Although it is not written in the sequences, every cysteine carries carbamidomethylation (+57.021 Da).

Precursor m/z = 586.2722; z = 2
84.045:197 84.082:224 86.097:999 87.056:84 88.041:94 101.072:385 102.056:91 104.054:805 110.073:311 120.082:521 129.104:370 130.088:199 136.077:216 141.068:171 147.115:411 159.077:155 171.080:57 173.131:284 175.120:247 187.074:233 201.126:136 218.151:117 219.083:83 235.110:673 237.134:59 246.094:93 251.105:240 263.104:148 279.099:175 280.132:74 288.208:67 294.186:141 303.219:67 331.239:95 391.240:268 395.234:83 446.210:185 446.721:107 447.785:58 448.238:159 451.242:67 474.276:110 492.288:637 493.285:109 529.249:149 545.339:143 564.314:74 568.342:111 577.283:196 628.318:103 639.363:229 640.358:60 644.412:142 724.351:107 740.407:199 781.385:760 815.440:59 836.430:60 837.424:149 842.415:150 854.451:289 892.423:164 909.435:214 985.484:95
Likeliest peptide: DFQGFECIR - 90%
Mods: only the fixed ones | Calculated monoisotopic mass: 1170.5128 Da | Mass error: +14.5 ppm | Matched intensity: 37% | Bond coverage: 7 of 8 | Neutral mass: 1170.530 Da | Order not fixed by the main ion series: D1-F2
Peak identities:
y1 175.12
y2 288.21
y3 448.24
y4 577.28
y5 724.35
y6 781.39
y7 909.44
b2 263.10
y7-H2O^2 446.21
a1 88.04
a2 235.11
immonium E-H2O 84.05
immonium L/I 86.10
immonium Q 101.07
immonium E 102.06
immonium F 120.08

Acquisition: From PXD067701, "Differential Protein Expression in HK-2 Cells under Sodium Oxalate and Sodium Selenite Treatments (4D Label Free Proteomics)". Sample species: Homo sapiens. The protease used was trypsin. The peptide ions were fragmented by HCD; the mass spectrometer was Q Exactive.